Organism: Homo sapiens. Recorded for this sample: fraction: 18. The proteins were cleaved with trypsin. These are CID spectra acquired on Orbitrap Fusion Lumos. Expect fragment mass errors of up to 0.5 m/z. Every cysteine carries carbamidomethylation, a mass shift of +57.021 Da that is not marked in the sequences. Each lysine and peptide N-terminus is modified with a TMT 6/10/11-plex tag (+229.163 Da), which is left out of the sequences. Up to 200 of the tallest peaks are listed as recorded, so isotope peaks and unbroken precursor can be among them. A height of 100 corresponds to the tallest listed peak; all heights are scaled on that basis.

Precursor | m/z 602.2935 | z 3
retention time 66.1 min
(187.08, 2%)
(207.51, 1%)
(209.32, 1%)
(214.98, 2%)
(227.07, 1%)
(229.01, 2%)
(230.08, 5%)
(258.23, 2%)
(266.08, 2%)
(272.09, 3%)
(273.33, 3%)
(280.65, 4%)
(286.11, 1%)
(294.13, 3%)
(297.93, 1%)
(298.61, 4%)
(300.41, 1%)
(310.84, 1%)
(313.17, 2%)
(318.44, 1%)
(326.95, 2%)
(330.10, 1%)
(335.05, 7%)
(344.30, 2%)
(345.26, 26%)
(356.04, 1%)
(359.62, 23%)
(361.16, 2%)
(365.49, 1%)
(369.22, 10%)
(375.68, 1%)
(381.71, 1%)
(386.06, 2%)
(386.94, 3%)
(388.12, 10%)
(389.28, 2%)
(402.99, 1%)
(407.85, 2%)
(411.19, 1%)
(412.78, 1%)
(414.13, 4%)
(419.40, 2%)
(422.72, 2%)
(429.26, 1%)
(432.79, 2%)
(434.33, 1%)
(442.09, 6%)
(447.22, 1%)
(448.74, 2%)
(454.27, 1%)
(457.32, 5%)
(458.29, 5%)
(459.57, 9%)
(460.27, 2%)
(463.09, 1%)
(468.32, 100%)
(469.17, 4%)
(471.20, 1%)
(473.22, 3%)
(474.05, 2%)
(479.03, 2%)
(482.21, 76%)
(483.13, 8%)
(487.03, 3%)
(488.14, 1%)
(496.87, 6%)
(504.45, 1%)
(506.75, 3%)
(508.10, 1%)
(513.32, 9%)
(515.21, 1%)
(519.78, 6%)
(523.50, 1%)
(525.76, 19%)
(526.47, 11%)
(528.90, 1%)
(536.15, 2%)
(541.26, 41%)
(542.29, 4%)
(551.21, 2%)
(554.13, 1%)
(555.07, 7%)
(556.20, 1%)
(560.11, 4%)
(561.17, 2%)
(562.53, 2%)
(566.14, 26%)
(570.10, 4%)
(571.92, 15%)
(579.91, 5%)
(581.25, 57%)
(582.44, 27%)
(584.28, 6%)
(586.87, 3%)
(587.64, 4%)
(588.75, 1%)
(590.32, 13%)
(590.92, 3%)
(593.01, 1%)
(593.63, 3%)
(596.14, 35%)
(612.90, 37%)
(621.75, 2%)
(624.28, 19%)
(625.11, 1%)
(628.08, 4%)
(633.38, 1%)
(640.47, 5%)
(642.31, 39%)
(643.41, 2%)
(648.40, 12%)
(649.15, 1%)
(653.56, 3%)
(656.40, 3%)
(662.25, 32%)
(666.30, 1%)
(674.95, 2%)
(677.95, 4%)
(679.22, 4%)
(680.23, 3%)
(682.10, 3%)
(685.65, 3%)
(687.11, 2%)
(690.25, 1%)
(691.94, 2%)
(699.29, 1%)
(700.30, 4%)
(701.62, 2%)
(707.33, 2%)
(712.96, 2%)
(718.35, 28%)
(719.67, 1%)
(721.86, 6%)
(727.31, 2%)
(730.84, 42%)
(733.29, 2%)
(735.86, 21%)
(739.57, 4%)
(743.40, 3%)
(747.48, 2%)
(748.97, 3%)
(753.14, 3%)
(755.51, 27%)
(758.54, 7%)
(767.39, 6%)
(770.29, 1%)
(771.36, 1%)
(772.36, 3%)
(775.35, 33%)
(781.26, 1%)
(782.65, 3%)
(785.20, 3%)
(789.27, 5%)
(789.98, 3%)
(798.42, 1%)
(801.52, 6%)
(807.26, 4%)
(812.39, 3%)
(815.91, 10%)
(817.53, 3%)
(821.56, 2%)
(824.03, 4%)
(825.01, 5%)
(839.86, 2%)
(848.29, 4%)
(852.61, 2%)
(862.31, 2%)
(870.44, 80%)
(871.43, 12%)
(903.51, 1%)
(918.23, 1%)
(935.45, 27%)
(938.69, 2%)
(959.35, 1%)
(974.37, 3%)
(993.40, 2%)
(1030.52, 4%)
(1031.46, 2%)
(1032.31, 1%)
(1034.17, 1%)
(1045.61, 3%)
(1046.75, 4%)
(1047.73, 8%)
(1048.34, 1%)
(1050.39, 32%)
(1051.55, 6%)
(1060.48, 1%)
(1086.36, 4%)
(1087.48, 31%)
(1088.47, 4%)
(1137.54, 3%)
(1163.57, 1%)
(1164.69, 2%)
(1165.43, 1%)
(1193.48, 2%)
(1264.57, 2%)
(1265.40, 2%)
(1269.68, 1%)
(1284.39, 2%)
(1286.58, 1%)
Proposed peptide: DPVTIDCGHVFCR, 99%
Mods: only the fixed ones
Chemical formula: C74[13C]4H122N21[15N]O23S2
Matched intensity: 63%
Backbone bonds with an ion: 11 of 12
Protein match: Tripartite motif-containing protein 26 (TRIM26, Q12899)
Protein's organism: Homo sapiens
Measured neutral mass: 1803.859 Da
Peak assignments:
468.32,y7++
870.44,b6
482.21,y3
581.25,y4
730.84,y12++
541.26,b3
642.31,b4
612.90,b9++
596.14,p-H2O+++
775.35,y6
662.25,b10++
1050.39,y8
1087.48,b8
718.35,y5
755.51,b5
935.45,y7
345.26,b1
359.62,y5++
735.86,b11++
525.76,y8++
871.43,b6 isotope
388.12,y6++
815.91,b12++
513.32,a3
483.13,y3 isotope
335.05,y2
1051.55,y8 isotope
1088.47,b8 isotope
700.30,y5-H2O
542.29,b3 isotope
1030.52,b7
1264.57,y10
1031.46,b7 isotope
643.41,b4 isotope
1265.40,y10 isotope